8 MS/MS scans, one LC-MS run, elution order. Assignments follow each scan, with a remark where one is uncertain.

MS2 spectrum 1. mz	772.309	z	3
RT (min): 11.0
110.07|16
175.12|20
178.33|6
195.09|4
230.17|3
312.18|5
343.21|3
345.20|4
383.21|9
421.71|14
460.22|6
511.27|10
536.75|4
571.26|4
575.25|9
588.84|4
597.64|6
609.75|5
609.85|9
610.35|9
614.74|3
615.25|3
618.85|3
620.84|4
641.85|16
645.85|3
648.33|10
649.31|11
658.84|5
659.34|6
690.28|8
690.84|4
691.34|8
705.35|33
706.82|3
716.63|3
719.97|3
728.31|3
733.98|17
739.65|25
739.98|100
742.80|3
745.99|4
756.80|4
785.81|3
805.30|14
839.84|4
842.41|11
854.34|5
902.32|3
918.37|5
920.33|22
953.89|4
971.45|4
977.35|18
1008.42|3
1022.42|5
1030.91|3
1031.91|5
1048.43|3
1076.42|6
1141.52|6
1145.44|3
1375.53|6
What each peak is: imm. H at 110.07; y1 at 175.12; internal HG at 195.09; tag ion at 230.17; y2 at 312.18; b1 at 345.20; y3 at 383.21; y7 2+ at 421.71; b2 at 460.22; y4 at 511.27; y9 2+ at 536.75; y10-H3PO4 2+ at 571.26; b3 at 575.25; y5 at 648.33; y12-H3PO4 2+ at 649.31; b4 at 690.28; y6 at 705.35; y13-H3PO4 2+ at 706.82; precursor-H3PO4 3+ at 739.65; b12-H3PO4 2+ at 756.80; b5 at 805.30; y7 at 842.41; b6-H2O at 902.32; b6 at 920.33; y8 at 971.45; b7 at 977.35; a8 at 1048.43; b8 at 1076.42; y10-H3PO4 at 1141.52; b9-H3PO4 at 1145.44; b11-H3PO4 at 1375.53
Best match: (tmt)-DDDDDDGVS(ph)TEHGHQAHR [0.95] or (tmt)-DDDDDDGVST(ph)EHGHQAHR [0.05]
The site of the modification is ambiguous.

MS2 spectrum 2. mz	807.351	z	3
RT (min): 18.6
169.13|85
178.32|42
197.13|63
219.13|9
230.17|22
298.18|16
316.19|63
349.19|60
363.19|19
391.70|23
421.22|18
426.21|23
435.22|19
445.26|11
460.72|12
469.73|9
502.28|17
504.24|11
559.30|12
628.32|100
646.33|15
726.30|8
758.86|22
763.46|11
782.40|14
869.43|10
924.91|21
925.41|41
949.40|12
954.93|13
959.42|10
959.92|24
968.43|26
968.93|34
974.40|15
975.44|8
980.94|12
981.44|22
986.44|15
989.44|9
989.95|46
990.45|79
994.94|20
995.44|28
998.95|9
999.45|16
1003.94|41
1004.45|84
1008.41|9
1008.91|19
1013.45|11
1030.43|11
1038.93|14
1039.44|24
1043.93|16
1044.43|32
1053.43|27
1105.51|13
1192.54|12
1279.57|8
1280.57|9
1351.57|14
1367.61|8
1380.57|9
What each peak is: y2 at 219.13; tag ion at 230.17; y3-H2O at 298.18; y3 at 316.19; b3 at 445.26; b4 at 502.28; b5 at 559.30; b6-H3PO4 at 628.32; b6 at 726.30; b8-H3PO4 at 782.40; b9-H3PO4 at 869.43; b19-H3PO4 2+ at 924.91; b19-H3PO4 2+ iso1 at 925.41; b9-H2O at 949.40; b20-H3PO4 2+ at 968.43; b20-H3PO4 2+ iso1 at 968.93; b21-H3PO4 2+ at 1003.94; b21-H3PO4 2+ iso1 at 1004.45; b20-H2O 2+ at 1008.41; b20-NH3 2+ at 1008.91; b21-H2O 2+ at 1043.93; b21-NH3 2+ at 1044.43; y11 at 1105.51; y12 at 1192.54; y13 at 1279.57; y13 iso1 at 1280.57
Best match: (tmt)-GGTGGS(ph)PGSSSSSGSSREDSAPVT [0.99]

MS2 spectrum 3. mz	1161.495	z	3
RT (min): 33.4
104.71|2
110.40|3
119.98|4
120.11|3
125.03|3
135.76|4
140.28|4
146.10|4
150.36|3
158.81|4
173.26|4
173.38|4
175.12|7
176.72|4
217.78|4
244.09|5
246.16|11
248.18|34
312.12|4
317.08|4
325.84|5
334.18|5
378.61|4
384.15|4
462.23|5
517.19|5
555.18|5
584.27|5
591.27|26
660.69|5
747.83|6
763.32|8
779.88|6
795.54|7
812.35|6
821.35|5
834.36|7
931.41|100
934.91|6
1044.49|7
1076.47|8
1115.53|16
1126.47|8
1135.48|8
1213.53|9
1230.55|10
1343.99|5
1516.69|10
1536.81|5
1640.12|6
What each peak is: y1 at 175.12; internal QD at 244.09; y2 at 246.16; y4 at 462.23; y5 at 591.27; y7 at 763.32; y8 at 834.36; y9 at 931.41; b16-H3PO4 2+ at 934.91; y10 at 1044.49; b9 at 1076.47; y11 at 1115.53; y21-H2O 2+ at 1126.47; y21 2+ at 1135.48; b10 at 1213.53; y12 at 1230.55; y15 at 1516.69
Best match: (tmt)-EGEGNTGSDHQS(ph)TELDGTQDAIPAGDESEAR [0.60] or (tmt)-EGEGNTGSDHQST(ph)ELDGTQDAIPAGDESEAR [0.25]
The site of the modification is ambiguous.

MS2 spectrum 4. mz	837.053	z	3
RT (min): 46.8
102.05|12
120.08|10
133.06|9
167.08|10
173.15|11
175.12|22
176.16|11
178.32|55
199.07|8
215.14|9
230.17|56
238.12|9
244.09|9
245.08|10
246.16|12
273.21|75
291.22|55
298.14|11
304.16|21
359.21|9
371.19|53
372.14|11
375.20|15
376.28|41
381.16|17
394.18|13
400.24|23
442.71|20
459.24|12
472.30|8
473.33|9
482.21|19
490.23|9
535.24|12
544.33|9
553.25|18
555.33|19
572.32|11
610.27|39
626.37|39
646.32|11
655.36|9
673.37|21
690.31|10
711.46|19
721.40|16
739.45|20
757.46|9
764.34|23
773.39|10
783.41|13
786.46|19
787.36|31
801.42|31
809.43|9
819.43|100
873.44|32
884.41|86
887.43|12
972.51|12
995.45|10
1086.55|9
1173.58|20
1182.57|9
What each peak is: imm. E at 102.05; y1 at 175.12; tag ion at 230.17; y2 at 246.16; y3 at 375.20; y7 2+ at 394.18; y8 2+ at 442.71; y4 at 490.23; y6 at 690.31; y7 at 787.36; y8 at 884.41; y9-NH3 at 995.45; y11 at 1182.57
Best match: (tmt)-C(mmts)TAGAT(ph)PLASPGLQPPAEDEAR isolated at M+2 [0.70] or (tmt)-C(mmts)TAGATPLAS(ph)PGLQPPAEDEAR isolated at M+2 [0.05]
The site of the modification is ambiguous.

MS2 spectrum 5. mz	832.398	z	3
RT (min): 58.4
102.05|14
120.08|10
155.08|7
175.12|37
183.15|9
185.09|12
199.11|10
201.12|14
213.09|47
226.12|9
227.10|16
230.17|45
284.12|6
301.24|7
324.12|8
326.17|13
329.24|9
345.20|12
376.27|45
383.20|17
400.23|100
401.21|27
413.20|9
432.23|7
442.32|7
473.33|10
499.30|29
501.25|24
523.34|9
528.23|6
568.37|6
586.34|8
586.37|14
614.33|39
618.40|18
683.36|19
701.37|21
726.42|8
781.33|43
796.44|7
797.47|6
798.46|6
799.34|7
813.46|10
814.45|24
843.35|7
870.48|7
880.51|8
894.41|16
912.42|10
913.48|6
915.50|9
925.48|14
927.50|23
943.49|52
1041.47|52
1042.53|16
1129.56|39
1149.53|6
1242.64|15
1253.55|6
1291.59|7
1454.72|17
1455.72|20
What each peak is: imm. E at 102.05; y1 at 175.12; internal PD-CO at 185.09; internal EP-CO at 199.11; internal IS at 201.12; internal PD at 213.09; internal PQ at 226.12; internal EP at 227.10; tag ion at 230.17; internal PDL at 326.17; b1 at 345.20; y3-NH3 at 383.20; y3 at 400.23; internal PDLS at 413.20; b2 at 432.23; y4 at 499.30; b3-H3PO4 at 501.25; internal PDLSN(deam) at 528.23; b4-H3PO4 at 614.33; b5-H3PO4 at 701.37; y6 at 726.42; b5-H2O at 781.33; b5 at 799.34; y7 at 813.46; b6-H3PO4 at 814.45; y8 at 870.48; b6-H2O at 894.41; b6 at 912.42; y9 at 927.50; b7-H3PO4 at 943.49; b7 at 1041.47; y10 at 1042.53; y11 at 1129.56; y12 at 1242.64; b9 at 1253.55; y14 at 1454.72; y14 iso1 at 1455.72
Best match: (tmt)-DSS(ph)ISLEPDLSN(deam)GGSNIVPQR [0.90]

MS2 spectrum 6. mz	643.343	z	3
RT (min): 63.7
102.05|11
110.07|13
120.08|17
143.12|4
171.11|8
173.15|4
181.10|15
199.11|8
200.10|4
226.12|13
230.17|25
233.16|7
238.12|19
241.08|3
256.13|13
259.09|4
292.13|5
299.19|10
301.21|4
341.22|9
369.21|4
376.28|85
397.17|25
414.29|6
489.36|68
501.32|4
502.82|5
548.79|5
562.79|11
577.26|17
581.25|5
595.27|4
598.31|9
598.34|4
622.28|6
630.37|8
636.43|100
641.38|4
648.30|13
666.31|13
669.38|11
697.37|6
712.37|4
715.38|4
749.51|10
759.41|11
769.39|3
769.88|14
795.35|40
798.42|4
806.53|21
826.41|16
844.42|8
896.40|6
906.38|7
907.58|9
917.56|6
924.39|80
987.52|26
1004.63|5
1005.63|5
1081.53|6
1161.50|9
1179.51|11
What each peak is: imm. E at 102.05; imm. F at 120.08; internal GI-CO at 143.12; internal GI at 171.11; internal PT-H2O at 181.10; internal PT at 199.11; tag ion at 230.17; internal PTG-H2O at 238.12; internal EE-H2O at 241.08; internal PTG at 256.13; internal EE at 259.09; internal PTGI at 369.21; y1 at 376.28; b1 at 397.17; y2 at 489.36; y7 2+ at 502.82; b3-H2O at 577.26; b3 at 595.27; y3 at 636.43; b4-H2O at 648.30; b4 at 666.31; b5-H3PO4 at 697.37; y4 at 749.51; b5 at 795.35; y5 at 806.53; b6-H3PO4 at 826.41; a6 at 896.40; b6-H2O at 906.38; y6 at 907.58; b6 at 924.39; y7 at 1004.63; y7 iso1 at 1005.63; b9-H3PO4 at 1081.53; b9-H2O at 1161.50; b9 at 1179.51
Best match: (tmt)-S(ph)PTAEEPTGIFLK(tmt) [0.99]

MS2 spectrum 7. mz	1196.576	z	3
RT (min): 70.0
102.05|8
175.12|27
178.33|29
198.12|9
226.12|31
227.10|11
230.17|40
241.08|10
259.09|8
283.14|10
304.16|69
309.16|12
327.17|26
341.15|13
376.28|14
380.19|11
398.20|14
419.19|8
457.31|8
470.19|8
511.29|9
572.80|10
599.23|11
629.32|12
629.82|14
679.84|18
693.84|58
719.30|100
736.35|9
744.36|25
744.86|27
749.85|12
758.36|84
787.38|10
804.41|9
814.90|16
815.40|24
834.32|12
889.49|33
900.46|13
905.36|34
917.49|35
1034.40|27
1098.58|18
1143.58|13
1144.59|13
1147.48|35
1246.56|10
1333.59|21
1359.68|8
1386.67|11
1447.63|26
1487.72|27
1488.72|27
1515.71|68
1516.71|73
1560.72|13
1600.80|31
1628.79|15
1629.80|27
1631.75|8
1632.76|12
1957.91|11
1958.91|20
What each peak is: imm. E at 102.05; y1 at 175.12; internal PQ-CO at 198.12; internal PQ at 226.12; internal PE at 227.10; tag ion at 230.17; internal EE-H2O at 241.08; internal EE at 259.09; y2 at 304.16; internal PQT-H2O at 309.16; internal PQT at 327.17; internal PEN at 341.15; internal PQTA at 398.20; y3 at 419.19; b2 at 457.31; internal PENE at 470.19; internal PQTAL at 511.29; internal PENEE at 599.23; b9 2+ at 629.32; b9 2+ iso1 at 629.82; b10 2+ at 693.84; y6 at 719.30; b11-NH3 2+ at 749.85; b11 2+ at 758.36; b5-NH3 at 787.38; b5 at 804.41; b12 2+ at 814.90; b12 2+ iso1 at 815.40; y7 at 834.32; a6 at 889.49; b6-NH3 at 900.46; y8 at 905.36; b6 at 917.49; y9 at 1034.40; b8 at 1143.58; b8 iso1 at 1144.59; y10 at 1147.48; y11 at 1246.56; y12 at 1333.59; b10 at 1386.67; y13 at 1447.63; a11 at 1487.72; a11 iso1 at 1488.72; b11 at 1515.71; b11 iso1 at 1516.71; y14 at 1560.72; a12 at 1600.80; b12 at 1628.79; b12 iso1 at 1629.80; y15 at 1631.75; y15 iso1 at 1632.76; y18 at 1957.91; y18 iso1 at 1958.91
Best match: (tmt)-ARPC(mmts)TIPENEEIPQTALNSVLEAN(deam)GNEDER isolated at M+2 [0.90]

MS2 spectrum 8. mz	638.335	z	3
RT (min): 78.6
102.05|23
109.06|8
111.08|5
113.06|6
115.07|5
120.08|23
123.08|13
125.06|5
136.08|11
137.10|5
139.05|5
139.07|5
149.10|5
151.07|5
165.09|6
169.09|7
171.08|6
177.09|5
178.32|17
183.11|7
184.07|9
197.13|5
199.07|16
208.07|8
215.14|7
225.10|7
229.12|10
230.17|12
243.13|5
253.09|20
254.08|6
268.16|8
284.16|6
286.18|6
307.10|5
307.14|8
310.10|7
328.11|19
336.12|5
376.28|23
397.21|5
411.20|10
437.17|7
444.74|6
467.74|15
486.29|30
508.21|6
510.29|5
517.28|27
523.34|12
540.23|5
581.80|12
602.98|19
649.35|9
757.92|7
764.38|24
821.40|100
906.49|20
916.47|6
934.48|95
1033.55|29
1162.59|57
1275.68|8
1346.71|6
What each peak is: imm. F at 120.08; imm. Y at 136.08; tag ion at 230.17; y1 at 376.28; b5 at 821.40; a6 at 906.49; b6-H2O at 916.47; b6 at 934.48; b7 at 1033.55; b9-H2O at 1275.68
Best match: (tmt)-SQNFDLVIFY(ph)K(tmt) isolated at M+1 [0.45]

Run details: The sample was prepared from Mus musculus. The study asks how the natural compound Corylin delays aging in mice, using proteome, phosphoproteome and lysine acetylome profiling of quadriceps, kidney and liver from male and female mice. Young, aged, and aged Corylin-treated mice are compared, with samples multiplexed by TMT 10-plex labeling alongside a pooled reference channel. These runs are the phosphoproteome part. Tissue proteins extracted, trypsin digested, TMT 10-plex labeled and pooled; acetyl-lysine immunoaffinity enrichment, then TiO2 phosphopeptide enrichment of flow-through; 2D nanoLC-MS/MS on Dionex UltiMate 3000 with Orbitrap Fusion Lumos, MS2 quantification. Sample conditions: strain: C57BL/6J; material: quadriceps muscle; extract: TiO2 phosphopeptide enrichment (acetyl-lysine flow-through); sex: female; mixed groups: young, aged, aged + Corylin, pooled reference. The proteins underwent trypsin digestion. The instrument in this experiment was Orbitrap Fusion Lumos.